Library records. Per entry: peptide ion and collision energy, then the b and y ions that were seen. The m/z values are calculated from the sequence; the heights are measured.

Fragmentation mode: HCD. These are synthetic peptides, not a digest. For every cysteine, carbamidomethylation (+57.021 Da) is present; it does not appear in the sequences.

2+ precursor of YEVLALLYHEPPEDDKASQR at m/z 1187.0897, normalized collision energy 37
175.119 15 "y1"
293.113 45 "b2"
390.210 6 "y3"
392.182 24 "b3"
461.247 4 "y4"
505.266 10 "b4"
571.775 6 "y10²⁺"
576.303 20 "b5"
589.342 44 "y5"
689.387 15 "b6"
704.369 35 "y6"
802.471 8 "b7"
819.396 6 "y7"
1045.491 9 "y9"
1102.593 6 "b9"
1142.544 100 "y10"
1231.636 7 "b10"
1271.586 10 "y11"
1408.645 12 "y12"
1571.708 15 "y13"

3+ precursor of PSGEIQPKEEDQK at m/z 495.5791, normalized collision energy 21
147.113 3 "y1"
185.092 10 "b2"
242.114 1 "b3"
275.171 47 "y2"
371.156 6 "b4"
390.198 1 "y3"
419.227 1 "b8²⁺"
437.219 8 "y7²⁺"
483.748 2 "b9²⁺"
484.240 8 "b5"
519.241 1 "y4"
548.269 2 "b10²⁺"
557.791 6 "y9²⁺"
605.783 100 "b11²⁺"
612.299 10 "b6"
622.312 1 "y10²⁺"
648.284 2 "y5"
650.823 34 "y11²⁺"
669.812 2 "b12²⁺"
694.339 52 "y12²⁺"
709.352 1 "b7"
873.431 5 "y7"

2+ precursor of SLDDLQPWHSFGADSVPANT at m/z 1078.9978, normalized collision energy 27
201.123 1 "b2"
234.108 14 "y2"
305.146 3 "y3"
316.150 1 "b3"
402.198 100 "y4"
431.177 3 "b4"
501.267 2 "y5"
544.261 4 "b5"
672.320 3 "b6"
727.839 1 "b13²⁺"
785.352 1 "b14²⁺"
828.868 2 "b15²⁺"
878.402 2 "b16²⁺"
926.929 1 "b17²⁺"
955.452 1 "b8"
962.447 1 "b18²⁺"
1019.469 1 "b19²⁺"
1092.511 4 "b9"
1179.543 3 "b10"
1202.544 1 "y12"
1326.611 3 "b11"
1383.633 1 "b12"
1454.670 3 "b13"
1485.676 5 "y14"
1569.697 4 "b14"
1656.729 5 "b15"
1755.797 26 "b16"
1923.887 1 "b18"

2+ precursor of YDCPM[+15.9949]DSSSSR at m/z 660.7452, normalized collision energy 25
175.119 1 "y1"
262.151 2 "y2"
279.098 11 "b2"
349.183 3 "y3"
393.158 1 "y7²⁺"
436.215 6 "y4"
439.128 45 "b3"
441.685 26 "y8²⁺"
521.700 100 "y9²⁺"
523.247 10 "y5"
536.181 1 "b4"
579.214 6 "y10²⁺"
638.274 10 "y6"
683.216 3 "b5"
785.309 5 "y7"
798.243 3 "b6"
882.362 82 "y8"
885.275 1 "b7"
972.307 1 "b8"
1042.393 9 "y9"
1059.339 1 "b9"
1157.420 4 "y10"

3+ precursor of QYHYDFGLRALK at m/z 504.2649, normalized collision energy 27
147.113 38 "y1"
260.197 14 "y2"
292.129 7 "b2"
300.713 2 "y5²⁺"
402.758 100 "y7²⁺"
429.188 3 "b3"
460.272 12 "y8²⁺"
487.335 2 "y4"
541.803 41 "y9²⁺"
600.419 3 "y5"
610.333 73 "y10²⁺"
626.299 2 "b10²⁺"
657.441 23 "y6"
682.841 19 "b11²⁺"
691.864 13 "y11²⁺"
707.278 8 "b5"
804.509 7 "y7"
919.536 8 "y8"
1082.599 3 "y9"

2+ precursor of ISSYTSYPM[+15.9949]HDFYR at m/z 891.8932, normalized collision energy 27
175.119 7 "y1"
201.123 7 "b2"
288.155 5 "b3"
338.182 5 "y2"
451.219 2 "b4"
485.251 15 "y3"
491.216 7 "y7²⁺"
552.266 4 "b5"
572.748 5 "y8²⁺"
600.278 11 "y4"
616.264 5 "y9²⁺"
639.298 3 "b6"
666.788 13 "y10²⁺"
737.337 9 "y5"
748.319 13 "y11²⁺"
791.835 27 "y12²⁺"
802.362 5 "b7"
835.351 27 "y13²⁺"
884.372 5 "y6"
981.425 100 "y7"
1144.488 20 "y8"
1231.520 29 "y9"
1298.536 4 "b11"
1332.568 21 "y10"
1445.604 2 "b12"
1495.631 3 "y11"
1582.663 3 "y12"
1608.667 2 "b13"
1669.695 2 "y13"

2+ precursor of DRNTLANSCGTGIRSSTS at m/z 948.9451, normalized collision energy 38
207.098 8 "y2"
272.135 24 "b2"
537.263 13 "y5"
600.310 10 "b5"
671.347 15 "b6"
707.368 11 "y7"
758.868 16 "b14²⁺"
785.390 15 "b7"
808.416 7 "y8"
865.437 11 "y9"
872.422 10 "b8"
891.432 100 "y17²⁺"
896.424 7 "b17²⁺"
1025.468 13 "y10"
1032.453 10 "b9"
1112.500 22 "y11"
1226.543 16 "y12"
1247.543 13 "b12"
1297.580 32 "y13"

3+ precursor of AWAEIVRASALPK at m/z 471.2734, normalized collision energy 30
147.113 5 "y1"
244.166 51 "y2"
258.124 21 "b2"
258.163 1 "y5²⁺"
329.161 1 "b3"
357.250 2 "y3"
371.732 1 "y7²⁺"
421.266 2 "y8²⁺"
428.287 1 "y4"
477.808 7 "y9²⁺"
542.330 14 "y10²⁺"
577.848 100 "y11²⁺"
586.356 1 "y6"
670.888 12 "y12²⁺"
742.457 1 "y7"
954.609 1 "y9"
984.526 1 "b9"
1055.563 1 "b10"
1083.652 1 "y10"
1154.689 1 "y11"

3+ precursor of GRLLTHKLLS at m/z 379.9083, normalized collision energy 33
106.050 54 "y1"
110.071 36 "imm(H)"
214.130 24 "b2"
219.134 5 "y2"
271.176 4 "b5²⁺"
299.190 4 "y5²⁺"
327.214 39 "b3"
332.218 1 "y3"
339.706 10 "b6²⁺"
349.713 1 "y6²⁺"
403.753 100 "b7²⁺"
440.298 37 "b4"
460.295 85 "b8²⁺"
516.837 7 "b9²⁺"
541.346 23 "b5"
597.372 5 "y5"
678.405 25 "b6"
698.420 1 "y6"
806.500 3 "b7"
919.584 1 "b8"

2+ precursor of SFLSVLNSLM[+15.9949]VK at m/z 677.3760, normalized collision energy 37
147.113 10 "y1"
235.108 100 "b2"
246.181 8 "y2"
348.192 17 "b3"
393.217 28 "y3"
435.224 7 "b4"
506.301 11 "y4"
534.292 1 "b5"
593.333 19 "y5"
707.376 31 "y6"
820.460 39 "y7"
919.528 12 "y8"
1006.560 27 "y9"
1119.644 8 "y10"

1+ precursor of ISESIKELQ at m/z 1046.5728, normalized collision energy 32
147.076 6 "y1"
201.123 14 "b2"
260.160 10 "y2"
330.166 13 "b3"
389.203 11 "y3"
417.198 56 "b4"
517.298 69 "y4"
530.282 17 "b5"
630.382 8 "y5"
658.377 11 "b6"
717.414 6 "y6"
787.420 100 "b7"
846.457 5 "y7"
900.504 49 "b8"

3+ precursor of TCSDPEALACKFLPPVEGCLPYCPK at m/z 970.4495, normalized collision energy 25
244.166 4 "y2"
262.086 11 "b2"
349.118 2 "b3"
404.196 1 "y3"
464.145 12 "b4"
660.310 1 "y11²⁺"
664.312 8 "y5"
690.240 2 "b6"
690.800 5 "b12²⁺"
708.836 100 "y12²⁺"
747.342 5 "b13²⁺"
761.277 3 "b7"
765.378 2 "y13²⁺"
777.396 2 "y6"
795.868 1 "b14²⁺"
844.395 1 "b15²⁺"
874.361 5 "b8"
937.427 3 "y7"
945.398 2 "b9"
958.450 1 "b17²⁺"
982.975 2 "y16²⁺"
994.448 6 "y8"
1018.494 4 "y17²⁺"
1075.036 3 "y18²⁺"
1110.554 2 "y19²⁺"
1123.491 5 "y9"
1123.518 5 "b20²⁺"
1222.559 2 "y10"
1223.602 17 "y21²⁺"
1281.115 3 "y22²⁺"
1319.612 9 "y11"
1324.631 9 "y23²⁺"
1380.592 2 "b12"
1416.665 30 "y12"
1493.676 25 "b13"

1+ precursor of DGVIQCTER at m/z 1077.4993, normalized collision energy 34
175.119 35 "y1"
272.124 25 "b3"
304.162 6 "y2"
385.208 10 "b4"
405.209 5 "y3"
513.267 5 "b5"
565.240 4 "y4"
673.297 4 "b6"
693.298 3 "y5"
806.383 2 "y6"
903.388 1 "b8"
962.472 100 "y8"

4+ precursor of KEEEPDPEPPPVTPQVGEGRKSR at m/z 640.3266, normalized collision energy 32
175.119 3 "y1"
258.145 2 "b2"
262.151 1 "y2"
302.188 3 "y5²⁺"
307.145 1 "b5²⁺"
364.659 1 "b6²⁺"
371.876 1 "y10³⁺"
387.187 2 "b3"
390.246 1 "y3"
405.558 1 "y11³⁺"
413.185 4 "b7²⁺"
444.754 1 "y8²⁺"
470.932 15 "y13³⁺"
477.706 1 "b8²⁺"
503.283 93 "y14³⁺"
508.783 1 "y9²⁺"
516.230 10 "b4"
526.233 2 "b9²⁺"
535.634 100 "y15³⁺"
557.310 14 "y10²⁺"
574.759 1 "b10²⁺"
603.369 2 "y5"
607.834 14 "y11²⁺"
613.283 3 "b5"
657.368 7 "y12²⁺"
705.894 79 "y13²⁺"
728.310 36 "b6"
732.411 2 "y6"
754.421 53 "y14²⁺"
789.433 1 "y7"
802.947 40 "y15²⁺"
825.362 3 "b7"
867.468 1 "y16²⁺"
954.405 30 "b8"
1051.458 1 "b9"
1113.612 1 "y10"